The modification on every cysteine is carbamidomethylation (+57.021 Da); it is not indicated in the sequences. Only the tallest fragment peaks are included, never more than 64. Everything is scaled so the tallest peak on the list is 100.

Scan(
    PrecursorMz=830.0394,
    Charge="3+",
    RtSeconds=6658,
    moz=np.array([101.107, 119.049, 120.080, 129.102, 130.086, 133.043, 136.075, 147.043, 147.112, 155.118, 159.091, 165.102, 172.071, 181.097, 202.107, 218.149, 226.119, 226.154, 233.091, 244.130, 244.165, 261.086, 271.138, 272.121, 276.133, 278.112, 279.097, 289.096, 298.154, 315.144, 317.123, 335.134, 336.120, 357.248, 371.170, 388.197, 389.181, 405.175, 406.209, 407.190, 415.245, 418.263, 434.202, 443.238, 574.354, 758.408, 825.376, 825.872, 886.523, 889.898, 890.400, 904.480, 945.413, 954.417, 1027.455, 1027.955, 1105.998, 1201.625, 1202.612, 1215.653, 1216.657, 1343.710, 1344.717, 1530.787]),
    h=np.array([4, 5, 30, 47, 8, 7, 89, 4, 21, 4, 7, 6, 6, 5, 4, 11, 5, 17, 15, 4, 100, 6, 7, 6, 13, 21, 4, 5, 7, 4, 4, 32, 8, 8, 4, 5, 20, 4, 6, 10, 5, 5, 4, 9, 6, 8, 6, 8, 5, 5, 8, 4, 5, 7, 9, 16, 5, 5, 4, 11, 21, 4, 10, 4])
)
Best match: YNGVFQ[+0.9840]ECCQAEDKGACLLPK
Assignment confidence: good
Also possible: YNGVFQECCQ[+0.9840]AEDKGACLLPK (speculative)
Mods: deamidation on Q6
Error: +3.8 ppm
Neutral mass: 2487.096 Da
Order not fixed by the main ion series: Y1-N2, C8-Q10, A11-D13, K14-L18
Interpreted peaks (first sequence): 101.107: imm K, 120.080: imm F, 129.102: y1-H2O+, 130.086: y1-NH3+, 133.043: imm C(cam), 136.075: imm Y, 147.112: y1+, 172.071: NG internal, 226.154: y2-H2O+, 244.130: DK internal, 244.165: y2+, 261.086: b2-NH3+, 271.138: NGV internal, 278.112: b2+, 289.096: CQ internal, 317.123: b3-H2O+, 335.134: b3+, 357.248: y3+, 406.209: a4+, 434.202: b4+, 825.376: y14++, 825.872: y14++ isotope, 886.523: y8+, 889.898: y15++, 890.400: y15++ isotope, 945.413: y16-H2O++, 954.417: y16++, 1027.955: y17++, 1105.998: y19++, 1201.625: y11+

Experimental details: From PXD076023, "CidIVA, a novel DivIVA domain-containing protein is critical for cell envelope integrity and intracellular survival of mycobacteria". The study examines the function of DivIVA-domain proteins of Mycobacterium smegmatis, here the interaction partners of Msm5083 in lipid biogenesis. Anti-FLAG immunoprecipitates from a strain expressing 3XFLAG-tagged Msm5083 and from a control strain carrying the empty 3XFLAG vector, both grown 12 h, were compared in four biological replicates each. FLAG immunoprecipitation from cell lysates; reduction with TCEP, alkylation with iodoacetamide, trypsin digestion 16 h at 37 °C, C18 cleanup; LC-MS/MS on Orbitrap, Proteome Discoverer results. The sample: organism: Mycobacterium smegmatis; material: cell lysate immunoprecipitate; treatment: anti-FLAG pull-down; time: 12 h growth. Protease for the digest: trypsin. Spectra were acquired by HCD fragmentation; the instrument was orbitrap.